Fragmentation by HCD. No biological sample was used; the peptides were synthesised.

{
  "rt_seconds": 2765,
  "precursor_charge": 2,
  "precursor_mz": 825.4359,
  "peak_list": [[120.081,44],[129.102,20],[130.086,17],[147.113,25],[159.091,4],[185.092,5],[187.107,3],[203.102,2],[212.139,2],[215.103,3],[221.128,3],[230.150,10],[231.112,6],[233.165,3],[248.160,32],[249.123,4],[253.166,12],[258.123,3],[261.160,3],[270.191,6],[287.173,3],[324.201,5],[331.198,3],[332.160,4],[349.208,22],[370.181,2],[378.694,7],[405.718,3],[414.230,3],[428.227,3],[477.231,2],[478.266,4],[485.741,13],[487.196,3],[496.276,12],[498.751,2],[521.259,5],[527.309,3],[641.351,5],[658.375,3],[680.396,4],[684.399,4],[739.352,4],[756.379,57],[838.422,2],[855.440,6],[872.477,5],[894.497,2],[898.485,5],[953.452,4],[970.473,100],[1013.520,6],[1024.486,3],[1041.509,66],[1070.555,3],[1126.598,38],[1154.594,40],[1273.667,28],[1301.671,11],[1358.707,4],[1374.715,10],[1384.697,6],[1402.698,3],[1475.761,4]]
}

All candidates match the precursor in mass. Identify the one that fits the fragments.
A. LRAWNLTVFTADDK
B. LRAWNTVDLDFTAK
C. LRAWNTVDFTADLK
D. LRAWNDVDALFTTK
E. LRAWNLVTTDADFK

D, which is LRAWNDVDALFTTK. Ion matches (b and y): 4 for A, 4 for B, 4 for C, 18 for D and 4 for E.

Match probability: 99%
Fragment ions: 970.473 (b8), 1041.509 (b9), 756.379 (b6), 120.081 (F immonium), 1154.594 (b10), 1126.598 (a10), 248.160 (y2), 1273.667 (a11), 147.113 (y1), 349.208 (y3), 129.102 (y1-H2O), 130.086 (y1-NH3), 485.741 (b8(2+)), 253.166 (b2-NH3), 496.276 (y4), 1301.671 (b11), 230.150 (y2-H2O), 270.191 (b2), 231.112 (internal FT-H2O), 855.440 (b7), 1384.697 (b12-H2O), 1013.520 (a9), 641.351 (b5), 521.259 (b9(2+)), 185.092 (internal TT-H2O), 324.201 (b3-NH3), 159.091 (W immonium), 249.123 (internal FT), 680.396 (y6), 478.266 (y4-H2O), 739.352 (b6-NH3), 953.452 (b8-NH3), 221.128 (internal FT-CO), 233.165 (internal LF-CO), 1024.486 (b9-NH3), 527.309 (b4), 187.107 (internal DV-CO), 215.103 (internal DV), 428.227 (b7(2+)), 331.198 (y3-H2O), 261.160 (internal LF), 258.123 (internal AW), 487.196 (internal AWND), 838.422 (b7-NH3), 477.231 (b8-NH3(2+)), 894.497 (y8), 203.102 (internal TT)